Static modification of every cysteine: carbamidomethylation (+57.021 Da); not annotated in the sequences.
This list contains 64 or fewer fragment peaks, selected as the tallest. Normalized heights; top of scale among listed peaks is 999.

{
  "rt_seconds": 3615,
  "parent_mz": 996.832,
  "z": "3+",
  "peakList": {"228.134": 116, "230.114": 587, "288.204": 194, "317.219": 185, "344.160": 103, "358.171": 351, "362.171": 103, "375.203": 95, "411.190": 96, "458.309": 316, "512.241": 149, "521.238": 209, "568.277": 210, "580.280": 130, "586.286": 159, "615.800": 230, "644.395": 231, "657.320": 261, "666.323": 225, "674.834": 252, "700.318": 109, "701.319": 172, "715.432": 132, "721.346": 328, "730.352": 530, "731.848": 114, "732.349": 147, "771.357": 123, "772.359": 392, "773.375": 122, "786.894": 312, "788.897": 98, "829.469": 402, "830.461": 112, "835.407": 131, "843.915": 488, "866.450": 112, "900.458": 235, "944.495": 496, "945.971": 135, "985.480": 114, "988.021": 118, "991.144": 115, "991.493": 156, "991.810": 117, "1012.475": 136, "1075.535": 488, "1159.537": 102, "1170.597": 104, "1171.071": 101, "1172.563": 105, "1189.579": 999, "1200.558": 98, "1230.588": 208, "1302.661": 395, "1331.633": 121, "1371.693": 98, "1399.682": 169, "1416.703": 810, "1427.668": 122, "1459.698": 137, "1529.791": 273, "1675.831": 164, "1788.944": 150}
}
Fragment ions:
288.204 y2
458.309 y4
715.432 y6
829.469 y7
944.495 y8
1075.535 y9
1189.579 y10
1302.661 y11
1416.703 y12
1529.791 y13
230.114 b2
358.171 b3
521.238 b4
580.280 b9(2+)
1230.588 b10
615.800 b10(2+)
1331.633 b11
666.323 b11(2+)
1459.698 b12
730.352 b12(2+)
786.894 b13(2+)
843.915 b14(2+)
900.458 b15(2+)
586.286 y10-H2O(2+)
1399.682 y12-NH3
657.320 b11-H2O(2+)
721.346 b12-H2O(2+)
835.407 b14-NH3(2+)
228.134 internal IN
First choice: TQQYKPHEFATQINLNMDNAWGILR 99%
Mods: none | Matched intensity: 66% | Bond coverage: 16 of 24 | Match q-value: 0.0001 | Source protein: Eukaryotic translation initiation factor 3 subunit D (PSYICH_LOCUS6663, A0A9P0CMT1) | Protein positions: 471-495 | Organism: Psylliodes chrysocephalus | Stretches of unproven order: T1-Q2, K5-F9, A20-W21, G22-I23, L24-R25

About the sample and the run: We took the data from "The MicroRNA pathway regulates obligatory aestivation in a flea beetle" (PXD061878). The biological source of the sample is Psylliodes chrysocephalus. The sample: material: whole body, adult females (pool of 4). Protein digestion was performed with trypsin. Tandem mass spectra were obtained on Q Exactive by means of HCD fragmentation.